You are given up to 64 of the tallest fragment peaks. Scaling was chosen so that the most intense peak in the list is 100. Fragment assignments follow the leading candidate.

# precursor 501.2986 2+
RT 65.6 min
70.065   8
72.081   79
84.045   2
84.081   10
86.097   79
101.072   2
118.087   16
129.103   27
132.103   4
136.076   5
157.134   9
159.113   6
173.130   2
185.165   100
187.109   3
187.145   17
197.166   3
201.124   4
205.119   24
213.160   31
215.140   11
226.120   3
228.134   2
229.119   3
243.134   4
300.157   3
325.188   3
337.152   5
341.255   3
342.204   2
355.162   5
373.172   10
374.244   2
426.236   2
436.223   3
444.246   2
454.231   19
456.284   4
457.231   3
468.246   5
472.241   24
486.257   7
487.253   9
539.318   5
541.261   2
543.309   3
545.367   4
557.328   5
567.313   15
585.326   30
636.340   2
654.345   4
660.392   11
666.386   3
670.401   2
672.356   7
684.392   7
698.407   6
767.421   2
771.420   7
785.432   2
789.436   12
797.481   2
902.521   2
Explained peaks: 118.087 y1, 205.119 y2, 545.367 y5, 660.392 y6, 789.436 y7, 902.521 y8, 213.160 b2, 342.204 b3, 457.231 b4, 585.326 b5, 684.392 b6, 797.481 b7, 187.109 y2-H2O, 771.420 y7-H2O, 567.313 b5-H2O, 666.386 b6-H2O, 185.165 a2, 557.328 a5, 173.130 internal LS-CO, 201.124 internal LS, 215.140 internal LE-CO, 243.134 internal LE, 341.255 internal KVL, 355.162 internal EDK-H2O, 373.172 internal EDK, 456.284 internal DKVL, 472.241 internal EDKV, 486.257 internal LEDK, 72.081 V immonium, 84.045 E-H2O immonium, 84.081 K-NH3 immonium, 86.097 L/I immonium
Proposed sequence: VLEDKVLSV
Reliability: 99%
Calculated monoisotopic mass: 1000.5805 Da
Precursor error: +2.2 ppm
Share of listed intensity explained: 75%
Backbone bonds with an ion: 8 of 8
Protein match: Ras GTPase-activating-like protein IQGAP3 (IQGAP3, Q86VI3)
Organism: Homo sapiens
Precursor neutral mass: 1000.583 Da

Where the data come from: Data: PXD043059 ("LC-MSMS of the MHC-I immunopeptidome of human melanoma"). The analysed material came from Homo sapiens. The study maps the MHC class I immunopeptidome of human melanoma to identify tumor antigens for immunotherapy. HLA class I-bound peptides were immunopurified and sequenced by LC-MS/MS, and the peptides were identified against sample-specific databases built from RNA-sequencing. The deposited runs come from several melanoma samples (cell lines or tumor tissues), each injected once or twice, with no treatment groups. Sample conditions: extract: MHC class I immunoprecipitated peptides. Measurement was carried out with no protease digestion. Instrument used: orbitrap.